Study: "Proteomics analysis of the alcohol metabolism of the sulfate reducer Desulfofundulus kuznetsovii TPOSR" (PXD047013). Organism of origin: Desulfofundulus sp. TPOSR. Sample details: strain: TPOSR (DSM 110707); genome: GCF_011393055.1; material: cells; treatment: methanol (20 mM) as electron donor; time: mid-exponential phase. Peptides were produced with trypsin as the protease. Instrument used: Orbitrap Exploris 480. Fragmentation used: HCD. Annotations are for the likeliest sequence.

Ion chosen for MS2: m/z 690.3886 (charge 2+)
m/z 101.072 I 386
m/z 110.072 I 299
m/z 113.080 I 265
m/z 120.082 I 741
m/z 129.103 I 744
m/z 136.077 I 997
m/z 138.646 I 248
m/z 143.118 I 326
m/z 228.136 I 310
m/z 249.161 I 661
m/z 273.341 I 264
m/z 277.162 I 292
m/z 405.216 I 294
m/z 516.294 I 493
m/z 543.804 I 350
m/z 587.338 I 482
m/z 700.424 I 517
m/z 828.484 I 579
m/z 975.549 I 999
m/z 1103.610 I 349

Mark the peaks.
y4 (516.294), y5 +A (587.338), y6 +I (700.424), y7 +Q (828.484), y8 +F (975.549), y9 +Q (1103.610), b3 +YLQ (405.216), a2 (249.161), Q immonium (101.072), F immonium (120.082), Y immonium (136.077)

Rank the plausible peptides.
YLQFQIAPMIR
How sure: strong, 90%